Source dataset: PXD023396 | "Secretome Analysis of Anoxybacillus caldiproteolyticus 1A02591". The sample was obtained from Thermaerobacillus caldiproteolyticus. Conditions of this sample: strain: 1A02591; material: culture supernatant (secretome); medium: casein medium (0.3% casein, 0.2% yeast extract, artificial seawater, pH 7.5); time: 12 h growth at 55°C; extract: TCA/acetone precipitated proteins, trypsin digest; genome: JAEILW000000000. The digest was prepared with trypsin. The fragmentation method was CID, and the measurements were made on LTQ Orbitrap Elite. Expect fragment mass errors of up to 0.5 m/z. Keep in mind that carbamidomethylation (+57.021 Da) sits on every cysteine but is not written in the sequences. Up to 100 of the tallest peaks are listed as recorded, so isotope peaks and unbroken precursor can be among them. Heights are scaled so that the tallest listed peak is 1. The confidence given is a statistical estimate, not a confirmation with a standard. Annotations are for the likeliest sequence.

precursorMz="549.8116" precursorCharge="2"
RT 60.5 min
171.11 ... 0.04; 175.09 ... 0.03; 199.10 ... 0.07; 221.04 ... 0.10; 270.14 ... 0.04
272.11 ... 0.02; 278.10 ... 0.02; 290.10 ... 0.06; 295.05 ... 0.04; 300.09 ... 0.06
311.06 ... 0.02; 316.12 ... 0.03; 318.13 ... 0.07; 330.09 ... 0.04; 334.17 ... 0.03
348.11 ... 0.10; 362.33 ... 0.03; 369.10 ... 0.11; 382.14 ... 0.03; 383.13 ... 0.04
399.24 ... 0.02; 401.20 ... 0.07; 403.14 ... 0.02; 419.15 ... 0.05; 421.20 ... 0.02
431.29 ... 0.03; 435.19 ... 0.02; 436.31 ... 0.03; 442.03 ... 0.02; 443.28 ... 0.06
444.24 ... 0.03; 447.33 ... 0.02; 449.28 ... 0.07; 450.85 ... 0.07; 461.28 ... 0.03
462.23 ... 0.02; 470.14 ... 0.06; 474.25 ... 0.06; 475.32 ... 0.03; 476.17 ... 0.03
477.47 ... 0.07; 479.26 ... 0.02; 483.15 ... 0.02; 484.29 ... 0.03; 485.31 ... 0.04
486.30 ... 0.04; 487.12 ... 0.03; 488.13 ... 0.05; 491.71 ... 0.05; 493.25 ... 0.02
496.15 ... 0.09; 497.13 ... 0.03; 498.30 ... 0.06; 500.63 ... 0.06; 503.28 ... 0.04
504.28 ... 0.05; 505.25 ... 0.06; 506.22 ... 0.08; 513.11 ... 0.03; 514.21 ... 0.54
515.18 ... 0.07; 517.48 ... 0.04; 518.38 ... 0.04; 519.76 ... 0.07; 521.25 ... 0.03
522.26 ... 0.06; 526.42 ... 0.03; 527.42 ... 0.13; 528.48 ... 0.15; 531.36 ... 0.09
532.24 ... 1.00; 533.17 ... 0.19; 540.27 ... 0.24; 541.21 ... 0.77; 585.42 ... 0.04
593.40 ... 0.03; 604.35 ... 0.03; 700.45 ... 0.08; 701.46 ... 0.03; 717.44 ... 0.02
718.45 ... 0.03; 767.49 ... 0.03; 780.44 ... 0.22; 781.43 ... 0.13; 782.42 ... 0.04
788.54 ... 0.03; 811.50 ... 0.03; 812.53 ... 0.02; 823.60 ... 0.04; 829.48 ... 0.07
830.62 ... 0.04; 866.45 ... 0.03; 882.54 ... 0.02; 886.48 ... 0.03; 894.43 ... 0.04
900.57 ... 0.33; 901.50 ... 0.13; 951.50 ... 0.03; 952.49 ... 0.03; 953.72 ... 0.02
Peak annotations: 175.09 [y1 +R], 401.20 [y3 +LL], 498.30 [y4 +P], 585.42 [y5 +S], 700.45 [y6 +D], 829.48 [y7 +E], 900.57 [y8 +A], 199.10 [b2 +VV], 270.14 [b3 +A], 399.24 [b4 +E], 514.21 [b5 +D], 496.15 [b5-H2O], 171.11 [a2], 541.21 [parent-H2O++], 497.13 [b5-H2O isotope], 515.18 [b5 isotope], 701.46 [y6 isotope], 830.62 [y7 isotope], 901.50 [y8 isotope]
Interpretation: VVAEDSPLLR
Assignment confidence: secure, 99%
Other candidates: none close
PTMs: none
Theoretical neutral mass: 1097.6081 Da
Matched intensity: 33%
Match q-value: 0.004
From protein: Two-component system chemotaxis response regulator CheV (HNR31_000954, A0A7V9Z530)
Residues: 177-186
Species: Thermaerobacillus caldiproteolyticus
Specificity: one end was not made by the enzyme